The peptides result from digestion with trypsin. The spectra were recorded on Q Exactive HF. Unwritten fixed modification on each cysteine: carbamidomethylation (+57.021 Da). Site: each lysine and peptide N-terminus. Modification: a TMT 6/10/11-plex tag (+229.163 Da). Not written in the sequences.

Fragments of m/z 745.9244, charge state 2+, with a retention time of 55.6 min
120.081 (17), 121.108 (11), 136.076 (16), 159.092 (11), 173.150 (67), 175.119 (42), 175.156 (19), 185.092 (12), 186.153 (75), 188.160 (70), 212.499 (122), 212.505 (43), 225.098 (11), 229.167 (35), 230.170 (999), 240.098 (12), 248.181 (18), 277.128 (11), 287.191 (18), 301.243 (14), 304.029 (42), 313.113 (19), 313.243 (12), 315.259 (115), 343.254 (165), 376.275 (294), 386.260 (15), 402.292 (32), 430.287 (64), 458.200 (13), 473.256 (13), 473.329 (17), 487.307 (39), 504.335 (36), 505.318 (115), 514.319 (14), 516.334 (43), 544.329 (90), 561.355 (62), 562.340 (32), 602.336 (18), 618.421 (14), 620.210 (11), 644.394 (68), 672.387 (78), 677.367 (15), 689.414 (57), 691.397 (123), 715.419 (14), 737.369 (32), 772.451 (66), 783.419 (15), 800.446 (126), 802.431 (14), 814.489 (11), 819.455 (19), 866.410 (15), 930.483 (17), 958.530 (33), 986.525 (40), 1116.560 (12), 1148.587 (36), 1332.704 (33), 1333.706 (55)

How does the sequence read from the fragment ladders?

From precursor m/z 745.9244 and charge 2+, the neutral mass comes to 1489.834 Da.

From the C-terminus, the y series, with water plus one proton (19.018) as its origin:
y1 376.275: +357.257 = K(+229.16)
y2 505.318: +129.043 = E
y3 691.397: +186.079 = W
y4 819.455: +128.058 = Q
y(n) 1148.587: +329.132 = a stretch of undetermined residues
The last y ion falls 342.25 short of MH+, which corresponds to L/I with the terminal +229.16

b series from the N-terminal end, starting value H+ (1.007):
b1 343.254: +342.247 = L/I with the terminal +229.16
b2 430.287: +87.033 = S
b3 544.329: +114.042 = N
b4 672.387: +128.058 = Q
b5 800.446: +128.059 = Q
b6 986.525: +186.079 = W
Final b -> MH+ less water: 486.31 = a gap that could be E + K(+229.16)

LSNQQWEK matches; calculated mass 1489.829 Da. Telling L from I takes more than these masses.

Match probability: 99%
Peak assignments: immonium W (159.092), cleaved tag (230.170), a1 (315.259), b1 (343.254), y1 (376.275), a2 (402.292), b2 (430.287), int(SNQQ) (458.200), y2-H2O (487.307), y2 (505.318), a3 (516.334), b3 (544.329), a4 (644.394), b4 (672.387), y3 (691.397), a5 (772.451), b5-NH3 (783.419), b5 (800.446), y4-NH3 (802.431), y4 (819.455), y5-NH3 (930.483), a6 (958.530), b6 (986.525), y7 (1148.587)